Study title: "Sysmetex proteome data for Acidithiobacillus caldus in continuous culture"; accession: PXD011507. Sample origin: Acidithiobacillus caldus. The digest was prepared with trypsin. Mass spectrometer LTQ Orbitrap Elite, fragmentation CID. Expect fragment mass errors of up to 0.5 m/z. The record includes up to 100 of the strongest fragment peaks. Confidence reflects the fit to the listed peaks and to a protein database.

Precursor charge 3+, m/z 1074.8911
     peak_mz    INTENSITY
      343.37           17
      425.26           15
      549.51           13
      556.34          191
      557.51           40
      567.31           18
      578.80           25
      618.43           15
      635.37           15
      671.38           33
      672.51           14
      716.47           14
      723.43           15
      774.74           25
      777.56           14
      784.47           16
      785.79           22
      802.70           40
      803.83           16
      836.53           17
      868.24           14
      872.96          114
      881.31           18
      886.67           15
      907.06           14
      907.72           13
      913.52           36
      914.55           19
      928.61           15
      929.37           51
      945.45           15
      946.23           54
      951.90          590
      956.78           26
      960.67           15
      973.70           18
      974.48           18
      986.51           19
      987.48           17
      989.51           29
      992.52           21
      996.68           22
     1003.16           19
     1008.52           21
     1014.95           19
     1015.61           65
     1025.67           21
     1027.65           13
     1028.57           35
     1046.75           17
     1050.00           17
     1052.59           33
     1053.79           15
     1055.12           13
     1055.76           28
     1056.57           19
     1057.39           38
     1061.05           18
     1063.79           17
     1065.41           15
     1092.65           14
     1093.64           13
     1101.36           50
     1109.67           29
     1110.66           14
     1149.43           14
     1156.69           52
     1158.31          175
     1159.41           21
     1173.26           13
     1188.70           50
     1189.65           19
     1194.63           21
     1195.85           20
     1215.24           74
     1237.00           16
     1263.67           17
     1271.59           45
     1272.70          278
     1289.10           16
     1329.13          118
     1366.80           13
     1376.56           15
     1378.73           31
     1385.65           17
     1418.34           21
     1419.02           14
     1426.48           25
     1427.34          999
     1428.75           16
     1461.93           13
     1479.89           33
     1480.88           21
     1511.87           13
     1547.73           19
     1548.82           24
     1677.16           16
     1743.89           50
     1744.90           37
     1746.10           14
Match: SLGLPVLDLNATGDIPVYIDGADEIDPHFR [very strong, 99%]
PTMs: none | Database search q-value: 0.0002 | Source protein: Ribose-5-phosphate isomerase A (rpiA, A0A1E7YMQ5) | Residues: 62-91 | Organism: Acidithiobacillus caldus | Order not shown by the fragments: S1-L4, P5-V6, L7-L9, A11-T12, G13-I15, P16-I19, G21-A22, E24-I25, P27-R30
Interpreted peaks: 951.90 [y26+++]; 556.34 [y4]; 1158.31 [y21++]; 1329.13 [y24++]; 1156.69 [y10]; 1101.36 [y20++]; 1743.89 [y15]; 1271.59 [y11]; 557.51 [y4 iso1]; 1744.90 [y15 iso1]; 913.52 [y7]; 1028.57 [y8]; 671.38 [y5]; 1479.89 [b15]; 578.80 [y10++]; 1480.88 [b15 iso1]; 1194.63 [b12]; 914.55 [y7 iso1]; 672.51 [y5 iso1]